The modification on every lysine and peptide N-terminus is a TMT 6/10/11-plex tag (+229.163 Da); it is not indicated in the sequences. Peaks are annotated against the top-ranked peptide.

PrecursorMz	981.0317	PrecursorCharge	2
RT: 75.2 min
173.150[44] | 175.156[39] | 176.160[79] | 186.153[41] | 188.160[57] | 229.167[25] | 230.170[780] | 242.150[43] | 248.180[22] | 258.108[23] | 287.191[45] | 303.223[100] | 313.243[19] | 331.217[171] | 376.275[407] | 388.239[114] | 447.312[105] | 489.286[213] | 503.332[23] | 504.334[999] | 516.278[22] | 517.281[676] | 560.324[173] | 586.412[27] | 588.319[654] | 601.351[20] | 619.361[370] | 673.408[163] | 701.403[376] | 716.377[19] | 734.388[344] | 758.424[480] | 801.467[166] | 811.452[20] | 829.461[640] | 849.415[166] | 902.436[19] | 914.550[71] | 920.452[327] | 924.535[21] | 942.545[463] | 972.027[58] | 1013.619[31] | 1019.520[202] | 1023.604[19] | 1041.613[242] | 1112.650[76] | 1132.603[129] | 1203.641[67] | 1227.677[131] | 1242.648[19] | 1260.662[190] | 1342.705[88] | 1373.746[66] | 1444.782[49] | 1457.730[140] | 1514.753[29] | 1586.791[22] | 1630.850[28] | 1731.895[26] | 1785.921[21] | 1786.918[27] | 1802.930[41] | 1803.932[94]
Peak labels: y1 +K (376.275) | y2 +A (447.312) | y3 +G (504.334) | y4 +D (619.361) | y5 +D (734.388) | y6 +D (849.415) | y7 +A (920.452) | y8 +V (1019.520) | y9 +L (1132.603) | y10 +A (1203.641) | y11 +G (1260.662) | y12 +L (1373.746) | y13 +A (1444.782) | y15 +GE (1630.850) | b1 +T (331.217) | b2 +G (388.239) | b3 +E (517.281) | b4 +A (588.319) | b5 +L (701.403) | b6 +G (758.424) | b7 +A (829.461) | b8 +L (942.545) | b9 +V (1041.613) | b10 +A (1112.650) | b11 +D (1227.677) | b12 +D (1342.705) | b13 +D (1457.730) | b14 +G (1514.753) | y4-H2O (601.351) | y5-H2O (716.377) | y7-H2O (902.436) | y11-H2O (1242.648) | b7-H2O (811.452) | b8-H2O (924.535) | b9-H2O (1023.604) | a1 (303.223) | a3 (489.286) | a4 (560.324) | a5 (673.408) | a7 (801.467) | a8 (914.550) | a9 (1013.619) | precursor-H2O^2+ (972.027) | int. ALG (242.150) | int. GEA (258.108) | whole tag (230.170)
Call: TGEALGALVADDDGAK
P(correct): 99%
PTMs: only the fixed ones
Molecular formula: C78[13C]8H143N19[15N]2O30
Mass error: -1.5 ppm
Source protein: Short stop, isoform H (shot, A1Z9J3)
Species: Drosophila melanogaster
Neutral mass: 1960.049 Da
Stretches of unproven order: none

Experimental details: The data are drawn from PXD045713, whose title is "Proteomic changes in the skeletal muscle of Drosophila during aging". Species sampled: Drosophila melanogaster. Conditions of this sample: run type: fraction series; strain: w1118; material: thorax (skeletal muscle), male; mixed conditions: age 1 week and 8 weeks; fraction: 9. Enzymatic digestion was performed using trypsin. Acquired on Orbitrap Fusion with HCD.